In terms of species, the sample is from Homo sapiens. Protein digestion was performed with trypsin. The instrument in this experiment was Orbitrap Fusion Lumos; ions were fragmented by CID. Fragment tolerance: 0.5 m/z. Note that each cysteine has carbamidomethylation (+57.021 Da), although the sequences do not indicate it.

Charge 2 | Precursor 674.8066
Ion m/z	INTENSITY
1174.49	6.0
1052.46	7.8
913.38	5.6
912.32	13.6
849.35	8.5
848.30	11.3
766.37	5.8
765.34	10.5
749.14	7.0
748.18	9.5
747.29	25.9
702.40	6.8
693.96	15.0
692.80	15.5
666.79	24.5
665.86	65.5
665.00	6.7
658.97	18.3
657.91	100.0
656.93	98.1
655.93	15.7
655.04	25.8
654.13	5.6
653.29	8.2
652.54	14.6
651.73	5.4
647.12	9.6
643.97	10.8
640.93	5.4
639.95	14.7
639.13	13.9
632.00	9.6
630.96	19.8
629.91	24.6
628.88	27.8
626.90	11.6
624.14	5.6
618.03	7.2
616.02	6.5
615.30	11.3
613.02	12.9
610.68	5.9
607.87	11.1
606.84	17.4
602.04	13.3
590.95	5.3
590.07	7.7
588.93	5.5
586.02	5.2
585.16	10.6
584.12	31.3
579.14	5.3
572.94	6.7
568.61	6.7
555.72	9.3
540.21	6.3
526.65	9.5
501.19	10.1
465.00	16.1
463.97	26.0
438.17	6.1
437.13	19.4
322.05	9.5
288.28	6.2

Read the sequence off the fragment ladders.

The 2+ precursor at m/z 674.8066 corresponds to a neutral mass of 1347.599 Da.

Reading from the C-terminal end, the y series starts at water plus a proton (19.018):
y2 322.05: +303.03 = a gap that may be F + R, or M(+15.99) + R (this step gives no order)
y3 437.13: +115.08 = D
y4 584.12: +146.99 = F
y5 747.29: +163.17 = Y
y6 848.30: +101.01 = T
The gap from the last y ion to the whole peptide (MH+) is 500.31, which corresponds to an unresolved gap

Reading the b ions from the N-terminus, with a proton (1.007) as the start:
b? 501.19: +500.18 = an unresolved gap
b? 602.04: +100.85 = T
b? 765.34: +163.30 = Y
b? 912.32: +146.98 = F
b? 1174.49: +262.17 = a gap that may be D + F, or D + M(+15.99), or M + M, or V + Y (this step gives no order)
Interval from the last b ion to the full peptide (MH+ less H2O): 156.11 = R

The complement of y 322.05 lies 146.93 from b 1174.49: F

Combined: <gap 500.18>TYFDFR. These steps give only the mass of each gap.

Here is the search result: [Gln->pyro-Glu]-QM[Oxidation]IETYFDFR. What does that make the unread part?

500.18 Da is [Gln->pyro-Glu]-QM[Oxidation]IE, whose residues add up to 500.194.
Whole peptide: calculated 1347.581 Da, measured 1347.599.

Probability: 90%
Peak labels: 665.86 = p-H2O^2; 584.12 = y(4); 747.29 = y(5); 437.13 = y(3); 912.32 = b(7); 602.04 = b(5); 848.30 = y(6); 765.34 = b(6); 501.19 = b(4); 322.05 = y(2); 438.17 = y(3) 13C; 1174.49 = b(9); 766.37 = b(6) 13C; 913.38 = b(7) 13C